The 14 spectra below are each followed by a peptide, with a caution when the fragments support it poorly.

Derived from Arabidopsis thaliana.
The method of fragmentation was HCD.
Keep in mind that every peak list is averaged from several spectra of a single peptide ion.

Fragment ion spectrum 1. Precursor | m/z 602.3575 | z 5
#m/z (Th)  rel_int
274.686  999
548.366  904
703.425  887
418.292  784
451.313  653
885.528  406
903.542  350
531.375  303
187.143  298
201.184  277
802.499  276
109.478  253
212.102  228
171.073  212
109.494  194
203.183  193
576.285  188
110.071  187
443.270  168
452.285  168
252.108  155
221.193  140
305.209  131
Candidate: [+304.2054]-LLGDVTIANGGVMPNIHNLLLPK[+304.2054] - probable
Modified residues: an iTRAQ 8-plex tag on the N-terminus and an iTRAQ 8-plex tag on K23 | Explained intensity: 77% | Cleavages seen: 7 of 22 | Order taken from the database: G3-D4, I7-L21
Peak labels: 110.071 = H immonium; 212.102 = int(PN); 252.108 = int(HN); 274.686 = y2++; 305.209 = whole tag; 418.292 = b1; 451.313 = y1; 531.375 = b2; 548.366 = y2; 576.285 = int(PNIHN); 703.425 = b4; 802.499 = b5; 885.528 = b6-H2O; 903.542 = b6

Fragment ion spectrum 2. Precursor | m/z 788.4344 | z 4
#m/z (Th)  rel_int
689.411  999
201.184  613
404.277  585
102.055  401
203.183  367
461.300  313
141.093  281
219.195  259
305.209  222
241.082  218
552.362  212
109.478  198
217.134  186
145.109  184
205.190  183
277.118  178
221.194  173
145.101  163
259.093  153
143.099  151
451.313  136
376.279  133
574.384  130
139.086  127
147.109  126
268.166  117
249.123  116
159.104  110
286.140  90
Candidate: [+304.2054]-VGLDVFEEEPFM[+15.9949]K[+304.2054]PGLADTK[+304.2054] - probable
Modified residues: an iTRAQ 8-plex tag on the N-terminus, oxidation on M12, an iTRAQ 8-plex tag on K13 and an iTRAQ 8-plex tag on K20 | Explained intensity: 47% | Cleavages seen: 6 of 19 | From protein: Glycerate dehydrogenase HPR, peroxisomal (HPR, Q9C9W5) | Protein's organism: Arabidopsis thaliana | Order taken from the database: V5-D18
Peak labels: 102.055 = E immonium; 268.166 = int(PGL); 286.140 = int(GLD); 305.209 = whole tag; 376.279 = a1; 404.277 = b1; 451.313 = y1; 461.300 = b2; 552.362 = y2; 574.384 = b3; 689.411 = b4

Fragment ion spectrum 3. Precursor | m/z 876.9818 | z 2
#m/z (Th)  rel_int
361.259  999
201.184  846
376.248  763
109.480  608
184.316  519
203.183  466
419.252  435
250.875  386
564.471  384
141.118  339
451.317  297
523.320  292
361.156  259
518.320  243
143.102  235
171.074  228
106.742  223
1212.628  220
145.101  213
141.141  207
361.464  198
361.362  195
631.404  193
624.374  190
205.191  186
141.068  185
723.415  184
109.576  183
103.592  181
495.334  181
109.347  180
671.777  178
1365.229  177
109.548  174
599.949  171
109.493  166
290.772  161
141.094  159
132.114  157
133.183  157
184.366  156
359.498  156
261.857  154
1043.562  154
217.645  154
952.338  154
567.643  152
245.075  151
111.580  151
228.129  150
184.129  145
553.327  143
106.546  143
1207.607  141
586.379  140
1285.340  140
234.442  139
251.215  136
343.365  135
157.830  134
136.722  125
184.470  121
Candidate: [+304.2054]-AFTVQFGSC[+57.0215]K[+304.2054] - probable
Modified residues: an iTRAQ 8-plex tag on the N-terminus, carbamidomethylation on C9 and an iTRAQ 8-plex tag on K10 | Explained intensity: 14% | Cleavages seen: 5 of 9 | From protein: Photosystem I reaction center subunit N, chloroplastic (PSAN, P49107) | Protein's organism: Arabidopsis thaliana | Order taken from the database: Q5-C9
Peak labels: 376.248 = b1; 451.317 = y1; 495.334 = a2; 523.320 = b2; 624.374 = b3; 723.415 = b4; 1212.628 = y8-H2O

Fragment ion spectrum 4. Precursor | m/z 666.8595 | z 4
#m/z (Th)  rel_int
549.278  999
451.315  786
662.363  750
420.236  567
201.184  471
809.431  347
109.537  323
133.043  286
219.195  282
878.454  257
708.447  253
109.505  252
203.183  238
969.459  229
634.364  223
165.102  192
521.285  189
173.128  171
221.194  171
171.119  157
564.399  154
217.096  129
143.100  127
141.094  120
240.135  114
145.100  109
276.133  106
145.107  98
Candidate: [+304.2054]-DEIFC[+57.0215]LFQGSLDNLGSLK[+304.2054] - probable
Modified residues: an iTRAQ 8-plex tag on the N-terminus, carbamidomethylation on C5 and an iTRAQ 8-plex tag on K18 | Explained intensity: 60% | Cleavages seen: 8 of 17 | Order taken from the database: L6-L14, G15-S16
Peak labels: 133.043 = C(cam) immonium; 276.133 = int(FQ); 420.236 = b1; 451.315 = y1; 521.285 = a2; 549.278 = b2; 564.399 = y2; 634.364 = a3; 662.363 = b3; 708.447 = y4; 809.431 = b4; 969.459 = b5

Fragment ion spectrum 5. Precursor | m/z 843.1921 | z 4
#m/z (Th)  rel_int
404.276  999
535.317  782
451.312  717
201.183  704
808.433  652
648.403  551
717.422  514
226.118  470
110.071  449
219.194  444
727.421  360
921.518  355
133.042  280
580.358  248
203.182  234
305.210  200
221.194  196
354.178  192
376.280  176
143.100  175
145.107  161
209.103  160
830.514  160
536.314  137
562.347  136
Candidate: [+304.2054]-VMLC[+57.0215]IPQQTVDTAHAEIC[+57.0215]GTIFEK[+304.2054] - probable
Modified residues: an iTRAQ 8-plex tag on the N-terminus, carbamidomethylation on C4, carbamidomethylation on C18 and an iTRAQ 8-plex tag on K24 | Explained intensity: 73% | Cleavages seen: 8 of 23 | From protein: Protein TIC110, chloroplastic (TIC110, Q8LPR9) | Protein's organism: Arabidopsis thaliana | Order taken from the database: P6-I21
Peak labels: 110.071 = H immonium; 133.042 = C(cam) immonium; 209.103 = int(AH); 226.118 = int(PQ); 305.210 = whole tag; 354.178 = int(PQQ); 376.280 = a1; 404.276 = b1; 451.312 = y1; 535.317 = b2; 536.314 = b2 isotope; 562.347 = y2-H2O; 580.358 = y2; 648.403 = b3; 727.421 = y3; 808.433 = b4; 921.518 = b5

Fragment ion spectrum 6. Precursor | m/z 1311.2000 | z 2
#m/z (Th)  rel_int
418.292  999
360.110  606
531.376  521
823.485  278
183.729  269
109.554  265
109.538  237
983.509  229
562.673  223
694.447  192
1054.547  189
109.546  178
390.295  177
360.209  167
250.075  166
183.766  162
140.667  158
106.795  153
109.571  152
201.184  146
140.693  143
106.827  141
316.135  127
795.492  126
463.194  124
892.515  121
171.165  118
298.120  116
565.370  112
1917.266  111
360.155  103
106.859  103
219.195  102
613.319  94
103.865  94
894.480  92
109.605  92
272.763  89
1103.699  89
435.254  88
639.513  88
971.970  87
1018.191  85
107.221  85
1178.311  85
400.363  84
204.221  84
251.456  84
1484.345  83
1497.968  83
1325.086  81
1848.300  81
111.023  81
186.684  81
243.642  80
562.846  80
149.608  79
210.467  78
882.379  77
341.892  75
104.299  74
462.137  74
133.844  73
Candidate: [+304.2054]-LLYEC[+57.0215]APMSFIVEQAGGK[+304.2054] - probable
Modified residues: an iTRAQ 8-plex tag on the N-terminus, carbamidomethylation on C5 and an iTRAQ 8-plex tag on K18 | Explained intensity: 32% | Cleavages seen: 6 of 17 | From protein: Fructose-1,6-bisphosphatase 1, chloroplastic (CFBP1, P25851) | Protein's organism: Arabidopsis thaliana | Order taken from the database: P7-K18
Peak labels: 298.120 = int(PMS-H2O); 316.135 = int(PMS); 390.295 = a1; 418.292 = b1; 463.194 = int(PMSF); 531.376 = b2; 694.447 = b3; 795.492 = a4; 823.485 = b4; 983.509 = b5; 1054.547 = b6

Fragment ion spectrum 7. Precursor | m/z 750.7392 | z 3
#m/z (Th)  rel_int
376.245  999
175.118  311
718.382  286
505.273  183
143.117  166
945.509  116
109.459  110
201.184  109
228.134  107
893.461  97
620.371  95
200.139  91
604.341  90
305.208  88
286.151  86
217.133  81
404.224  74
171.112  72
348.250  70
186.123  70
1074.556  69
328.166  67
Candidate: [+304.2054]-APFTN[+0.9840]GLGLENINVTTQR - secure
Modified residues: an iTRAQ 8-plex tag on the N-terminus and deamidation on N5 | Explained intensity: 87% | Cleavages seen: 10 of 17 | From protein: Dihydrolipoyl dehydrogenase 2, chloroplastic (LPD2, F4JLP5) | Protein's organism: Arabidopsis thaliana | Order taken from the database: P2-F3, T4-G6, L7-L9, N11-I12, T16-Q17
Peak labels: 143.117 = int(GL-CO); 171.112 = int(GL); 175.118 = y1; 200.139 = int(NI-CO); 228.134 = int(NI); 286.151 = y2-NH3; 305.208 = whole tag; 348.250 = a1; 376.245 = b1; 404.224 = y3; 505.273 = y4; 604.341 = y5; 620.371 = b3; 718.382 = y6; 893.461 = b6; 945.509 = y8; 1074.556 = y9

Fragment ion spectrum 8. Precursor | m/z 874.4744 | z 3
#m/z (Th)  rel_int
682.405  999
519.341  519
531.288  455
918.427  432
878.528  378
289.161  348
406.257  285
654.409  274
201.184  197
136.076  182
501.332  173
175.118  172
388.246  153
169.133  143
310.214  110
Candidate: [+304.2054]-TLYPVLLSN[+0.9840]GNLISQGDIEGGR - favoured; alternatively [+304.2054]-TLYPVLLSNGN[+0.9840]LISQGDIEGGR - outside chance
From protein: Puromycin-sensitive aminopeptidase (MPA1, Q8H0S9) | Protein's organism: Arabidopsis thaliana
Peak labels for the leading candidate: 136.076 = Y immonium; 175.118 = y1; 289.161 = y3; 310.214 = int(PVL); 406.257 = b1; 501.332 = b2-H2O; 519.341 = b2; 531.288 = y5; 654.409 = a3; 682.405 = b3; 878.528 = b5; 918.427 = y9

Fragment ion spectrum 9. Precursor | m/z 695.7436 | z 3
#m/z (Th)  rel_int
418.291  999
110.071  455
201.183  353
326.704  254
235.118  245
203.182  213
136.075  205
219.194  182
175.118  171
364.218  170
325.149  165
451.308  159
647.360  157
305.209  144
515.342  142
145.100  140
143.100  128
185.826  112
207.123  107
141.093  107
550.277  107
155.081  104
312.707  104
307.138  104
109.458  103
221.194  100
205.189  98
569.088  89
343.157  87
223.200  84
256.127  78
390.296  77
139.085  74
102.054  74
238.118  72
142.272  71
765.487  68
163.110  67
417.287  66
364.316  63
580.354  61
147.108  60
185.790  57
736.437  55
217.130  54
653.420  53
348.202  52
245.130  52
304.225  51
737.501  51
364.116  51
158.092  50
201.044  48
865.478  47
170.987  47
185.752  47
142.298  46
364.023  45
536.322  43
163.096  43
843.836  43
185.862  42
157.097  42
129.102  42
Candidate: [+304.2054]-LPHLPGTSIEGVEK[+304.2054] - secure
Modified residues: an iTRAQ 8-plex tag on the N-terminus and an iTRAQ 8-plex tag on K14 | Explained intensity: 38% | Cleavages seen: 8 of 13 | From protein: Transketolase-1, chloroplastic (TKL-1, Q8RWV0) | Protein's organism: Arabidopsis thaliana | Order taken from the database: P5-I9, G11-V12
Peak labels: 102.054 = E immonium; 110.071 = H immonium; 238.118 = int(PGT-H2O); 256.127 = int(PGT); 305.209 = whole tag; 326.704 = b3++; 343.157 = int(PGTS); 348.202 = int(PHL); 390.296 = a1; 418.291 = b1; 451.308 = y1; 515.342 = b2; 580.354 = y2; 736.437 = y4; 765.487 = b4; 865.478 = y5

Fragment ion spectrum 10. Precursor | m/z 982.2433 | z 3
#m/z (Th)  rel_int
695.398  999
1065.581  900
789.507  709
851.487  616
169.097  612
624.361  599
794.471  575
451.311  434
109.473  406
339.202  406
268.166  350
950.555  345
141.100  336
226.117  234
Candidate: [+304.2054]-TFAAVGVDPAIMGIGPAVAIPAAVK[+304.2054] - probable
Modified residues: an iTRAQ 8-plex tag on the N-terminus and an iTRAQ 8-plex tag on K25 | Explained intensity: 95% | Cleavages seen: 8 of 24 | From protein: 3-ketoacyl-CoA thiolase 2, peroxisomal (PED1, Q56WD9) | Protein's organism: Arabidopsis thaliana | Order taken from the database: T1-A3, P9-I20, P21-V24
Peak labels: 141.100 = int(PA-CO); 169.097 = int(PA); 226.117 = int(GPA); 268.166 = int(IGP); 339.202 = int(IGPA); 451.311 = y1; 624.361 = b3; 695.398 = b4; 789.507 = y5; 794.471 = b5; 851.487 = b6; 950.555 = b7; 1065.581 = b8

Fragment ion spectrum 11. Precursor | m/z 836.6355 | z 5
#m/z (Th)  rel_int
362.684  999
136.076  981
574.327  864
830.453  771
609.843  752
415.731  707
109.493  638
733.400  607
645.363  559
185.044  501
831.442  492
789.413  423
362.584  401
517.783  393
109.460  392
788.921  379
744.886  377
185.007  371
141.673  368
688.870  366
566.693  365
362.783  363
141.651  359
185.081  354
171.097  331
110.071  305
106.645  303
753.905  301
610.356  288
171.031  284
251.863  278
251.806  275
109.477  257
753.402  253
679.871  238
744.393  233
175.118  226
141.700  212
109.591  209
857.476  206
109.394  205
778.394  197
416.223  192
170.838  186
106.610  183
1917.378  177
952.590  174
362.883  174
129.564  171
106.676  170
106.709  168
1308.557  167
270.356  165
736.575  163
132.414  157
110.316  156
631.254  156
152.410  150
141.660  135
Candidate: [+304.2054]-VRDDMLLAASEALAAQVTEEHYANGLIYPPFSNIR - probable
Modified residues: an iTRAQ 8-plex tag on the N-terminus | Explained intensity: 41% | Cleavages seen: 9 of 34 | From protein: NADP-dependent malic enzyme 2 (NADP-ME2, Q9LYG3) | Protein's organism: Arabidopsis thaliana | Order taken from the database: V1-L6, S10-E11, L13-Y28, P30-I34
Peak labels: 110.071 = H immonium; 136.076 = Y immonium; 175.118 = y1; 415.731 = y7++; 517.783 = b6++; 574.327 = b7++; 609.843 = b8++; 645.363 = b9++; 679.871 = b10-H2O++; 733.400 = y6; 744.393 = b11-H2O++; 744.886 = b11-NH3++; 753.402 = b11++; 753.905 = b11++ isotope; 788.921 = b12++; 789.413 = b12++ isotope; 830.453 = y7

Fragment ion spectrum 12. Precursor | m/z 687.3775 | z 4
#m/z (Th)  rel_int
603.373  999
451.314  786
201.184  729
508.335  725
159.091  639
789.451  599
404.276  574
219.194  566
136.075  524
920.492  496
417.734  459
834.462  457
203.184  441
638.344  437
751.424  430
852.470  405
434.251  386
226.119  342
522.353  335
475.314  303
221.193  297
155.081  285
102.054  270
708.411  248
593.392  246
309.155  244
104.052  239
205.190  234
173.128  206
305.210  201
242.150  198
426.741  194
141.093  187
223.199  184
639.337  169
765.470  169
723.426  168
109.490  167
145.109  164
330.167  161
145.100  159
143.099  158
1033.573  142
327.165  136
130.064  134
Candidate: [+304.2054]-VAQWMLQIPGATSYMGSIGK[+304.2054] - probable
Modified residues: an iTRAQ 8-plex tag on the N-terminus and an iTRAQ 8-plex tag on K20 | Explained intensity: 44% | Cleavages seen: 9 of 19 | From protein: Adenosine kinase 2 (ADK2, Q9LZG0) | Protein's organism: Arabidopsis thaliana | Order taken from the database: Q7-M15, G16-I18
Peak labels: 104.052 = M immonium; 136.075 = Y immonium; 159.091 = W immonium; 226.119 = int(PGA); 305.210 = whole tag; 327.165 = int(PGAT); 404.276 = b1; 451.314 = y1; 475.314 = b2; 508.335 = y2; 603.373 = b3; 765.470 = y5; 789.451 = b4; 920.492 = b5; 1033.573 = b6

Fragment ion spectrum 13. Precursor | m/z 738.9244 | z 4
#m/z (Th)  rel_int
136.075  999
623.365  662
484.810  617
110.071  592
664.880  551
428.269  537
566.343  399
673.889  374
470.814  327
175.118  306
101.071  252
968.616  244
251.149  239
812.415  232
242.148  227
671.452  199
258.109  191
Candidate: [+304.2054]-RPIPSIYNTVLQELIVQQHLMR - probable
Modified residues: an iTRAQ 8-plex tag on the N-terminus | Explained intensity: 95% | Cleavages seen: 8 of 21 | From protein: Protein THYLAKOID FORMATION 1, chloroplastic (THF1, Q9SKT0) | Protein's organism: Arabidopsis thaliana | Order taken from the database: R1-I3, P4-S5, V10-V16, Q17-M21
Peak labels: 101.071 = Q immonium; 110.071 = H immonium; 136.075 = Y immonium; 175.118 = y1; 242.148 = int(LQ); 251.149 = int(HL); 258.109 = int(QE); 428.269 = b5++; 484.810 = b6++; 566.343 = b7++; 623.365 = b8++; 664.880 = b9-H2O++; 671.452 = b3; 673.889 = b9++; 812.415 = y6; 968.616 = b6

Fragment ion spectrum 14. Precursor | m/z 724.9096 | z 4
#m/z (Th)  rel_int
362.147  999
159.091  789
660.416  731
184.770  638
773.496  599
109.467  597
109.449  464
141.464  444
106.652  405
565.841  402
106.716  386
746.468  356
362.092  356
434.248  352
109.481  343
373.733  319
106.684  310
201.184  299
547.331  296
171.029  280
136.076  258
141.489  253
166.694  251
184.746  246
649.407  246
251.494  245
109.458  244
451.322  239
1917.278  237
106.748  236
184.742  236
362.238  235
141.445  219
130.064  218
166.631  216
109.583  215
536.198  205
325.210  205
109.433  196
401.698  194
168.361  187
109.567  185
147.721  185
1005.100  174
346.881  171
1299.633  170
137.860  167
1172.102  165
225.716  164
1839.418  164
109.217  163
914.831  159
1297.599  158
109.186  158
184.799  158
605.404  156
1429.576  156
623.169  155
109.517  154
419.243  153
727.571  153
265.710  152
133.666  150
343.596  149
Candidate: [+304.2054]-ELLIWVTINEIYTEEPPTK[+304.2054] - probable
Modified residues: an iTRAQ 8-plex tag on the N-terminus and an iTRAQ 8-plex tag on K19 | Explained intensity: 25% | Cleavages seen: 7 of 18 | Order taken from the database: W5-E15, P17-T18
Peak labels: 136.076 = Y immonium; 159.091 = W immonium; 325.210 = y3++; 373.733 = y4++; 434.248 = b1; 451.322 = y1; 547.331 = b2; 649.407 = y3; 660.416 = b3; 746.468 = y4; 773.496 = b4